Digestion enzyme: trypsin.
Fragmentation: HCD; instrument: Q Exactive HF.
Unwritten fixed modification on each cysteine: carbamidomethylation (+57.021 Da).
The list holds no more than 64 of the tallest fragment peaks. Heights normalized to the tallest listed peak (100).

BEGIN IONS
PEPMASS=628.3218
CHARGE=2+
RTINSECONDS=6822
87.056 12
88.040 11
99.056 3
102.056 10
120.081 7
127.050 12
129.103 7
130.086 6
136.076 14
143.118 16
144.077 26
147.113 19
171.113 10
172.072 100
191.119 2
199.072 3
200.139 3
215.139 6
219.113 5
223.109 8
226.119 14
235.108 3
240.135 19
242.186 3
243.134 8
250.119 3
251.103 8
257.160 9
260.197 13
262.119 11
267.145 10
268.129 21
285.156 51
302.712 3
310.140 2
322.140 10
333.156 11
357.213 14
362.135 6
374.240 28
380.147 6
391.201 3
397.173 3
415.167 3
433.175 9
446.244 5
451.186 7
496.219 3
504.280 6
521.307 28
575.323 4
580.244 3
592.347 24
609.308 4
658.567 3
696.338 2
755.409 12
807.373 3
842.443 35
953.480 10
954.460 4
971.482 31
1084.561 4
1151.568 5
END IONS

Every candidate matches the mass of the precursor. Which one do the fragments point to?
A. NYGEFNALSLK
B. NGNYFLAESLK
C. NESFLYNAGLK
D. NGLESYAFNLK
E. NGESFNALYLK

Answer: D (NGLESYAFNLK).

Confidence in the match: 0.99
Peak assignments: 147.113 y1+, 260.197 y2+, 374.240 y3+, 521.307 y4+, 592.347 y5+, 755.409 y6+, 842.443 y7+, 971.482 y8+, 1084.561 y9+, 172.072 b2+, 285.156 b3+, 129.103 y1-H2O+, 130.086 y1-NH3+, 242.186 y2-H2O+, 357.213 y3-NH3+, 504.280 y4-NH3+, 575.323 y5-NH3+, 953.480 y8-H2O+, 954.460 y8-NH3+, 267.145 b3-H2O+, 268.129 b3-NH3+, 397.173 b4-NH3+, 87.056 a1+, 144.077 a2+, 257.160 a3+, 143.118 internal GL-CO, 171.113 internal GL, 191.119 internal AF-CO, 215.139 internal LE-CO, 219.113 internal AF, 223.109 internal SY-CO, 235.108 internal YA, 243.134 internal LE, 251.103 internal SY, 262.119 internal FN, 322.140 internal SYA, 333.156 internal AFN, 362.135 internal ESY-H2O, 380.147 internal ESY, 496.219 internal YAFN, 102.056 immonium E, 120.081 immonium F, 136.076 immonium Y